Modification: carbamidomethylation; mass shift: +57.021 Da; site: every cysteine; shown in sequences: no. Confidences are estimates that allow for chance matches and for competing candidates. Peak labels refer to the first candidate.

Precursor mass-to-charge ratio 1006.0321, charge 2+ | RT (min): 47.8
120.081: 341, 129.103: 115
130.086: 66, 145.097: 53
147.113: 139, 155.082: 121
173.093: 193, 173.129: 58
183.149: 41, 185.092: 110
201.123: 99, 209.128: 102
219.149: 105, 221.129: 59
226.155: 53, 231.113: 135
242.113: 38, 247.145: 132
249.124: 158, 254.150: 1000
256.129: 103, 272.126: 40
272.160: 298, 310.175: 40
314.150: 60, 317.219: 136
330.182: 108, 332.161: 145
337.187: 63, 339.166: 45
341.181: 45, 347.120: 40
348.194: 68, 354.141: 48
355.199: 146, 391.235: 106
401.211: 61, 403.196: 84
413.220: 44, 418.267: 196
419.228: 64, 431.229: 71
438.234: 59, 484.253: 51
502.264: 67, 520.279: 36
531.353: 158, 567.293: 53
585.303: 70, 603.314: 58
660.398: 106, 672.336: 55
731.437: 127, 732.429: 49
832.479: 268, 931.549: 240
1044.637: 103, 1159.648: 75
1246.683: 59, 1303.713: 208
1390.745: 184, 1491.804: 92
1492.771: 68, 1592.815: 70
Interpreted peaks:
147.113  y1
317.219  y3
418.267  y4
531.353  y5
660.398  y6
731.437  y7
832.479  y8
931.549  y9
1044.637  y10
1159.648  y11
1246.683  y12
1303.713  y13
1390.745  y14
1491.804  y15
1592.815  y16
173.093  b2
272.160  b3
419.228  b4
520.279  b5
129.103  y1-H2O
130.086  y1-NH3
155.082  b2-H2O
254.150  b3-H2O
401.211  b4-H2O
502.264  b5-H2O
603.314  b6-H2O
145.097  a2
391.235  a4
173.129  internal TV-CO
201.123  internal TV
219.149  internal VF-CO
221.129  internal FT-CO
231.113  internal FT-H2O
247.145  internal VF
249.124  internal FT
330.182  internal TVF-H2O
347.120  internal SGSD
348.194  internal TVF
120.081  imm. F
Leading candidate: ATVFTTSGSDIVTAELTGIK - confident, 99%
Elemental formula: C88H147N21O32
Calculated monoisotopic mass: 2010.0521 Da
Precursor error: -1.2 ppm
Share of listed intensity explained: 77%
Cleavages seen: 17 of 19
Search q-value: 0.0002
Protein match: Complement C3 (LOC106569365, A0A1S3LZ12)
Protein positions: 322-341
Taxon: Salmo salar
Stretches of unproven order: A1-T2, G18-I19

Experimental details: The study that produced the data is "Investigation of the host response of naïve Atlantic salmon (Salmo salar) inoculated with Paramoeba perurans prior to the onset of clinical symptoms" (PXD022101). Source species: Salmo salar. The sample: material: blood serum. The enzyme used for digestion was trypsin. Instrument used: Q Exactive. Fragmentation used: HCD.